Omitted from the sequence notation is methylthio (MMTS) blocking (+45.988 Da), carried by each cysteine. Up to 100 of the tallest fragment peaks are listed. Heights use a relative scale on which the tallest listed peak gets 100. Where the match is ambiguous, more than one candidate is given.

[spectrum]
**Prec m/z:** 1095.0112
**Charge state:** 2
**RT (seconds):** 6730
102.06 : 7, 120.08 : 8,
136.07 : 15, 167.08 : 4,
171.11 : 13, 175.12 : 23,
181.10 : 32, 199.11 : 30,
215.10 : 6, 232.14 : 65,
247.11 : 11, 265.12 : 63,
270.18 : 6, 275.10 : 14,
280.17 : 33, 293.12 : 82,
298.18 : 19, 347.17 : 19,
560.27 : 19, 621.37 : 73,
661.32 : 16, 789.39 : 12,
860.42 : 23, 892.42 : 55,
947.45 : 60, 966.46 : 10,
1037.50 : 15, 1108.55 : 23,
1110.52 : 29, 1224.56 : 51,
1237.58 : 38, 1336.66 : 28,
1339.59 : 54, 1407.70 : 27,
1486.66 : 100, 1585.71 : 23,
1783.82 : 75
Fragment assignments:
175.12: y1 +R
232.14: y2 +G
347.17: y3 +D
661.32: y6 +NTV
789.39: y7 +Q
860.42: y8 +A
947.45: y9 +S
1110.52: y10 +Y
1224.56: y11 +N
1339.59: y12 +D
1486.66: y13 +F
1585.71: y14 +V
1783.82: y16 +PT
892.42: y16^2+
293.12: b2 +EY
275.10: b2-18
102.06: a1
265.12: a2
171.11: int PT-28
181.10: int PT-18
199.11: int PT
280.17: int PTV-18
298.18: int PTV
560.27: int PTVFD
120.08: imm F
136.07: imm Y
Best candidate: EYIPTVFDNYSAQNTVDGR (almost certain, 99%)
Elemental formula: C96H141N25O34
Theoretical neutral mass: 2188.0073 Da
Precursor mass error: +0.3 ppm
Intensity explained: 80%
Bonds covered: 14 of 18
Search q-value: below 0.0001
From protein: Rho-related GTP-binding protein RhoG (RHOG, R4GMA6)
Residues: 188-206
Organism: Gallus gallus
Measured neutral mass: 2188.008 Da

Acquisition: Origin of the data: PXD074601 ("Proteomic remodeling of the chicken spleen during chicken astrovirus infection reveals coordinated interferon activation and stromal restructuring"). Sampled organism(s): Gallus gallus. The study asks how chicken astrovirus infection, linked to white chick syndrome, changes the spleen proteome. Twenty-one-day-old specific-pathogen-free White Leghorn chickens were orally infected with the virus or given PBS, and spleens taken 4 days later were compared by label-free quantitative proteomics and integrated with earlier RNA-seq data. Sample conditions: strain: specific-pathogen-free White Leghorn; material: spleen; time: 4 days post-infection. Digested with trypsin. Instrument for these spectra: Q Exactive.